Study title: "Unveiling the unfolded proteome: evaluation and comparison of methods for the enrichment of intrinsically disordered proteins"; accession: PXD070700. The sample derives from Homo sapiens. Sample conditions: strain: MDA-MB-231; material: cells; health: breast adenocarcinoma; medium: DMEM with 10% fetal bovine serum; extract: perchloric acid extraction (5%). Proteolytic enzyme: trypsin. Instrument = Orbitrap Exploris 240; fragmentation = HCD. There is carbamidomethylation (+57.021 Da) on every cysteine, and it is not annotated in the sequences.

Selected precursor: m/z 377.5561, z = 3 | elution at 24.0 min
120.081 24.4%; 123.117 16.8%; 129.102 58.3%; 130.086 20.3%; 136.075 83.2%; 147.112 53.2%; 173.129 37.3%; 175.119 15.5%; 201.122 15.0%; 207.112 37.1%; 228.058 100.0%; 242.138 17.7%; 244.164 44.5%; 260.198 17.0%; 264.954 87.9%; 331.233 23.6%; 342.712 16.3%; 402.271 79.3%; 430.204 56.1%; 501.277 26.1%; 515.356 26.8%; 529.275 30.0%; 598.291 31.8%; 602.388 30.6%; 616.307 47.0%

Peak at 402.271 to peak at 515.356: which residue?
Gap of 113.085 observed, consistent with residue mass 113.084 for leucine or isoleucine (L/I).

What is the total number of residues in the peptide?
It contains 11 residues.

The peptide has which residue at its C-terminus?
Lysine, i.e. K.

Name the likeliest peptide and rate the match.
ERSGVSLAALK (99%)

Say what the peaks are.
- y1-18, 129.102
- y1-17, 130.086
- y1, 147.112
- internal-SL-28, 173.129
- internal-SL, 201.122
- y2, 260.198
- y3, 331.233
- y7-17^2, 342.712
- y4, 402.271
- b4, 430.204
- a5, 501.277
- y5, 515.356
- b5, 529.275
- b6-18, 598.291
- y6, 602.388
- b6, 616.307

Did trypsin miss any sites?
Count: 1. Location: after R2.